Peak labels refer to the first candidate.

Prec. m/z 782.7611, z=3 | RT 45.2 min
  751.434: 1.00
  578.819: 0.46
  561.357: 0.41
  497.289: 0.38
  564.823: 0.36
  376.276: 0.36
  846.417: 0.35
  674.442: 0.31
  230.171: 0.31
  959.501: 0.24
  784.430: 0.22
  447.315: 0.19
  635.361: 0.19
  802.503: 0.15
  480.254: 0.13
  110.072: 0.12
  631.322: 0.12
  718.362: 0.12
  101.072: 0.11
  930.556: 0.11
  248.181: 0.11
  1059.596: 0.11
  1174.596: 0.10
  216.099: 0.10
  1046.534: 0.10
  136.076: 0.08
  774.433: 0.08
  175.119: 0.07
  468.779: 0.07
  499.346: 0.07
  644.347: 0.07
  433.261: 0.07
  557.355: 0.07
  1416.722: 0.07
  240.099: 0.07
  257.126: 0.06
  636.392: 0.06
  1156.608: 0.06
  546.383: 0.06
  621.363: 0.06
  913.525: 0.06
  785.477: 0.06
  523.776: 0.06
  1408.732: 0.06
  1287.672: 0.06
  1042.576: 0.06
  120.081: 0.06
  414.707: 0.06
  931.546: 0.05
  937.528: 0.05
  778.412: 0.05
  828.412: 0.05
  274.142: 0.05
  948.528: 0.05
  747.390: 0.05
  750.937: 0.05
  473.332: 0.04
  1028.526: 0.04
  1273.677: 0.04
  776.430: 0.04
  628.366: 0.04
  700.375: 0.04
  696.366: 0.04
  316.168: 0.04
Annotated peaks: y_1 +K[TMT6plex] 376.276, y_2 +A 447.315, y_3 +N 561.357, y_4 +L 674.442, y_5 +Q 802.503, y_6 +Q 930.556, y_7 +E 1059.596, y_11(2+) 750.937, y_15(2+) 937.528, b_4 631.322, b_5 +S 718.362, b_6 +Q 846.417, b_7 +I 959.501, b_8 +S 1046.534, b_9 +Q 1174.596, b_10 +L 1287.672, b_11 +E 1416.722, y_5-NH3 785.477, y_6-NH3 913.525, y_7-NH3 1042.576, b_6-H2O 828.412, b_8-H2O 1028.526, imm. Q 101.072, whole tag 230.171
Possible peptides: {"[TMT6plex]-ENSASQISQLEQQLNAK[TMT6plex]": 0.99}
Mods: a TMT 6/10/11-plex tag on the N-terminus and a TMT 6/10/11-plex tag on K17; Elemental formula: C93[13C]8H170N26[15N]2O35; Error: +0.9 ppm; Bond coverage: 14 of 16; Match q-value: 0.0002; Precursor neutral mass: 2345.261 Da; Order not fixed by the main ion series: E1-N2, S3-A4

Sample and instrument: Species sampled: Rattus norvegicus. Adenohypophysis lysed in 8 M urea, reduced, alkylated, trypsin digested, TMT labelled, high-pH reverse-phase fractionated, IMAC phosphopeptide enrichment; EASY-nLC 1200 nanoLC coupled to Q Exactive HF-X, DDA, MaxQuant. Experimental condition: material: adenohypophysis; multiplexed conditions: negative control and GnRH (gonadorelin) treated. The digesting enzyme was trypsin. MS/MS fragmentation: HCD.